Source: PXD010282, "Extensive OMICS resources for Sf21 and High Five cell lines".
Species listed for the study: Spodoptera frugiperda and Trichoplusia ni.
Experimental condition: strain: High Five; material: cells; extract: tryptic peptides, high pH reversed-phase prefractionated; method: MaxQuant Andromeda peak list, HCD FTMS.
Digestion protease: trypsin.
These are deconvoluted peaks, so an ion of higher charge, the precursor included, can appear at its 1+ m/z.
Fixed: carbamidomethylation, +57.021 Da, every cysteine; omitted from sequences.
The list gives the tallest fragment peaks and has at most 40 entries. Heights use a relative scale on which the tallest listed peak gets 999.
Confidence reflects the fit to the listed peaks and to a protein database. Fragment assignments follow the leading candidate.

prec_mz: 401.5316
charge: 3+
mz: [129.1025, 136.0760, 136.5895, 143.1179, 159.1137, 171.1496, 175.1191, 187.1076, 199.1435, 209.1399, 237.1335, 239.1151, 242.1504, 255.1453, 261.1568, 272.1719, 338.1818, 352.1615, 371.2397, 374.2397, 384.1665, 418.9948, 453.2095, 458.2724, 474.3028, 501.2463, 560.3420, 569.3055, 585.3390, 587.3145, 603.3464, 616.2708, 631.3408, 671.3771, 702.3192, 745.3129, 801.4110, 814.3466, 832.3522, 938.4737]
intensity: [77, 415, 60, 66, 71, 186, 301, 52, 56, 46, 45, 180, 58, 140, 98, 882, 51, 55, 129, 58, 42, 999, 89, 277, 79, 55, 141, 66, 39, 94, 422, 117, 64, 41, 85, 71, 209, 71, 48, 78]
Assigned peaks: 175.1191: y1 +R, 272.1719: y2 +P, 136.5895: y2 2+, 371.2397: y3 +V, 458.2724: y4 +S, 587.3145: y5 +E, 801.4110: y7 +VD, 938.4737: y8 +H, 501.2463: b4, 616.2708: b5 +D, 745.3129: b6 +E, 832.3522: b7 +S, 255.1453: y2-NH3, 569.3055: y5-H2O, 384.1665: b3-H2O, 159.1137: int. SV-CO, 187.1076: int. SV, 209.1399: int. HV-CO, 237.1335: int. HV, 239.1151: int. TH, 338.1818: int. THV, 352.1615: int. HVD, 453.2095: int. THVD, 136.0760: immonium Y
Sequence: YTHVDESVPR
Match confidence: very strong, 99%
Modified residues: none
Formula: C52H79N15O18
Theoretical neutral mass: 1201.5728 Da
Mass error: +0.2 ppm
Species: Trichoplusia ni
Observed mass: 1201.573 Da